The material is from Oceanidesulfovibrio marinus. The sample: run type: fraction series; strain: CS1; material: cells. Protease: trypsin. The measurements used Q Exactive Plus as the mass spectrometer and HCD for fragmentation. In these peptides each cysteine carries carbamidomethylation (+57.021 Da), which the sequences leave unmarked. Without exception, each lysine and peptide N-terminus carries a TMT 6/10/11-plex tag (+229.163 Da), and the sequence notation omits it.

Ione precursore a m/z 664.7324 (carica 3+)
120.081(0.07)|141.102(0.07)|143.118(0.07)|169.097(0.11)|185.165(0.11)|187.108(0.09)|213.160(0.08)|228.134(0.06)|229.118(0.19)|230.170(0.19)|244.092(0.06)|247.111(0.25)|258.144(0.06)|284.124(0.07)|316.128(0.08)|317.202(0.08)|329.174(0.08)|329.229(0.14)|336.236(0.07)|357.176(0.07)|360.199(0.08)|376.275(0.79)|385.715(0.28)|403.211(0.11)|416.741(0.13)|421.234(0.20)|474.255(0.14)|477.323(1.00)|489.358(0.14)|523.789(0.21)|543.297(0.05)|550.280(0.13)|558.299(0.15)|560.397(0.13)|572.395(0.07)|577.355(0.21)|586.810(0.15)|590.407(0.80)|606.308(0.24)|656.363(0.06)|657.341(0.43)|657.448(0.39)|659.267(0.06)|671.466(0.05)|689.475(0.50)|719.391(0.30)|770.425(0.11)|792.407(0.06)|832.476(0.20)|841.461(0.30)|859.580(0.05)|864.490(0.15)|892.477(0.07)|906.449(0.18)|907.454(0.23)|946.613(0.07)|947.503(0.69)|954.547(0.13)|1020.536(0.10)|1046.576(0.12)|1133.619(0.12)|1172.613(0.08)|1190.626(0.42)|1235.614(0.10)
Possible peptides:
1) FNDLLDVSGIVLTK (0.99)
Mods: only the fixed ones
Theoretical neutral mass: 1991.1709 Da
Precursor mass error: +2.3 ppm
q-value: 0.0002
Species: Oceanidesulfovibrio marinus
Observed mass: 1991.175 Da
Order not shown by the fragments: F1-D3
Assignments: 120.081 is immonium F | 169.097 is int. VS-H2O | 185.165 is int. IV-CO | 187.108 is int. VS | 213.160 is int. IV | 229.118 is int. DL | 230.170 is whole tag | 258.144 is int. SGI | 336.236 is y4-H2O++ | 376.275 is y1+ | 474.255 is b2-NH3+ | 477.323 is y2+ | 572.395 is y3-H2O+ | 590.407 is y3+ | 606.308 is b3+ | 671.466 is y4-H2O+ | 689.475 is y4+ | 719.391 is b4+ | 832.476 is b5+ | 859.580 is y6+ | 946.613 is y7+ | 947.503 is b6+ | 1046.576 is b7+ | 1172.613 is b9-H2O+ | 1190.626 is b9+